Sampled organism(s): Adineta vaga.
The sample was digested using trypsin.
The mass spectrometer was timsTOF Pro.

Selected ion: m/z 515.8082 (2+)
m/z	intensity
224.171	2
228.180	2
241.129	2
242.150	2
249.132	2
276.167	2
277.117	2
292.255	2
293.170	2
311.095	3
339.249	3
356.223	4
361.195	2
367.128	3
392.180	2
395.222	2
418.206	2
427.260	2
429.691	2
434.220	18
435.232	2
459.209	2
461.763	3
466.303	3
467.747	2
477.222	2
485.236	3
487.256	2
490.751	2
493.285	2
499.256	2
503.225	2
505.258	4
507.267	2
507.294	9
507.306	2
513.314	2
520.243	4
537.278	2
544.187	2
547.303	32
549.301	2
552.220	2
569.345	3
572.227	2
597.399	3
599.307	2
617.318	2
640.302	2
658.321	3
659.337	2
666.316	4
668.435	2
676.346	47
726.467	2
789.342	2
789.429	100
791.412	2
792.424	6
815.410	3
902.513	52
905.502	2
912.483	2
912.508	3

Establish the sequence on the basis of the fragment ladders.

The neutral mass of the precursor (m/z 515.8082, 2+) is 1029.602 Da.

y series from the C-terminal end, starting value H2O + H+ (19.018):
y ion 434.220: +415.202 = unidentified residues
y ion 547.303: +113.083 = L/I
y ion 676.346: +129.043 = E
y ion 789.429: +113.083 = L/I
y ion 902.513: +113.084 = L/I
Interval from the last y ion to the full peptide (MH+): 128.10 = K

From the N-terminus, the b series, with one proton (1.007) as its origin:
b ion 597.399: +596.392 = unidentified residues
b ion 668.435: +71.036 = A
Delta mass, final b ion to full peptide (MH+ minus water): 344.16 = unidentified residues

Putting the steps together: KLLELA[344.16 Da]. This is not a full sequence. Any L could be I.

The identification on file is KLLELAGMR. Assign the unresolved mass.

344.16: GMR, 344.163 by calculation
The whole peptide comes to 1029.600 Da, against 1029.602 measured.

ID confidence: 0.99
Assignments:
* 242.150 = internal LAG
* 395.222 = y7++
* 434.220 = y4
* 466.303 = b4-H2O
* 507.294 = parent-NH3++
* 547.303 = y5
* 597.399 = b5
* 668.435 = b6
* 676.346 = y6
* 789.429 = y7
* 902.513 = y8